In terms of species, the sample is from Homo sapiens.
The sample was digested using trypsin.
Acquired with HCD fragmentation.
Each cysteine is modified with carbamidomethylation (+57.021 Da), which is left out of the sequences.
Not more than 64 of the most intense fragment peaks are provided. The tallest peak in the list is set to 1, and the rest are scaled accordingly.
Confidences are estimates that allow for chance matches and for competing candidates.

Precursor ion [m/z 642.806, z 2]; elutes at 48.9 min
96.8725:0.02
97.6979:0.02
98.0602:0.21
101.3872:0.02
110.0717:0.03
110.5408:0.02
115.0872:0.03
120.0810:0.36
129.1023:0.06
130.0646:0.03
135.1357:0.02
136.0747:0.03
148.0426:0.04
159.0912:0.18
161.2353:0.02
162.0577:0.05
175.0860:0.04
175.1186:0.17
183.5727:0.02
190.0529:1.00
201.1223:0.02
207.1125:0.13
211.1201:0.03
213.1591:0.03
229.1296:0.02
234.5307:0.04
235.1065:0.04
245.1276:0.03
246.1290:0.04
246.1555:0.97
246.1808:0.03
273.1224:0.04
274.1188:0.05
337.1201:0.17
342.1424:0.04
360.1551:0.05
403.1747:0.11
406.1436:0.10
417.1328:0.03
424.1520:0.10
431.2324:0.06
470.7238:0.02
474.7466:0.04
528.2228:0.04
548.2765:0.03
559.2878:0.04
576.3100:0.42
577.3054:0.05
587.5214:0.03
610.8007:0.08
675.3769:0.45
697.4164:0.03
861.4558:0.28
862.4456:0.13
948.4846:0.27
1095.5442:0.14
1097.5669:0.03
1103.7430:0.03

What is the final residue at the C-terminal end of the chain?
Arginine, i.e. R.

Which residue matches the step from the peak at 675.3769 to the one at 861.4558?
The gap amounts to 186.0789; the matching residue is tryptophan (W) at residue mass 186.0793.

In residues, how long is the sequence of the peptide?
10 amino acid residues.

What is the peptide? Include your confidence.
1. [+42.0106]-M[+15.9949]FSWVSKDAR	0.99

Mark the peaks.
y1 (175.1186) | y2 (246.1555) | y5 (576.3100) | y6 (675.3769) | y7 (861.4558) | y7 2+ (431.2324) | y8 (948.4846) | y8 2+ (474.7466) | y9 (1095.5442) | y9 2+ (548.2765) | b1 (190.0529) | b2 (337.1201) | b3 (424.1520) | y2-NH3 (229.1296) | y5-NH3 (559.2878) | b2-CH4SO (273.1224) | b3-CH4SO (360.1551) | b3-H2O (406.1436) | a1 (162.0577) | precursor-CH4SO 2+ (610.8007) | internal-FS-CO (207.1125) | internal-FS (235.1065) | internal-SW (274.1188) | Imm-F (120.0810) | Imm-W (159.0912)

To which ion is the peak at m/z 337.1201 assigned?
m/z 337.1201 corresponds to b2, i.e. the first 2 residues (MF), charge 1+.

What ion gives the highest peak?
The ion observed at m/z 190.0529 is b1. It represents the first residue (M), charge 1+.